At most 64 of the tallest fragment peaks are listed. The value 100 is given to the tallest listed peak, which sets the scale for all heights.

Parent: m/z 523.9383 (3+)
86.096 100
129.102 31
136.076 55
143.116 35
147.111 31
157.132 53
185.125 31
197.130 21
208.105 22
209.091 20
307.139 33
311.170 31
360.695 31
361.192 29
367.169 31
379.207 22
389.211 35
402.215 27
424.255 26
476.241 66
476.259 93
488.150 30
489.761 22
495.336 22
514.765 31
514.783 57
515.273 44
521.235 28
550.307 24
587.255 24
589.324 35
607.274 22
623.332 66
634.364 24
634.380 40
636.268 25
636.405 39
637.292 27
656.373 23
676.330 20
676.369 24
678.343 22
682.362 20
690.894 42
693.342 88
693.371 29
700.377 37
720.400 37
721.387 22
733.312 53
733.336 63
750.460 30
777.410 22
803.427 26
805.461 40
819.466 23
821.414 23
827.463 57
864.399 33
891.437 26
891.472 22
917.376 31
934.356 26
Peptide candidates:
  VPVNLLNSPDC(cam)DVK - 99%
Modifications: carbamidomethylation on C11
Elemental formula: C67H112N18O23S
Calculated mass: 1568.7868 Da
Mass error: +4.0 ppm
Explained intensity: 21%
Bonds covered: 7 of 13
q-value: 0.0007
Order taken from the database: V1-P2, V3-L6, C11-V13
Fragment matches: y1 (147.11), y4 (521.24), y5 (636.27), y6 (733.31), y6(2+) (367.17), b2 (197.13), b6 (636.41), b7 (750.46), y1-18 (129.10), y8-17 (917.38), y12-18(2+) (678.34), b8-18 (819.47), imm(L/I) (86.10)

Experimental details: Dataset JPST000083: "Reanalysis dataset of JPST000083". Sample organism: Homo sapiens. Experimental condition: strain: 414C2 induced pluripotent stem cell line; material: cells. Proteins were proteolysed with trypsin. The mass spectrometer used for acquisition was TripleTOF 5600.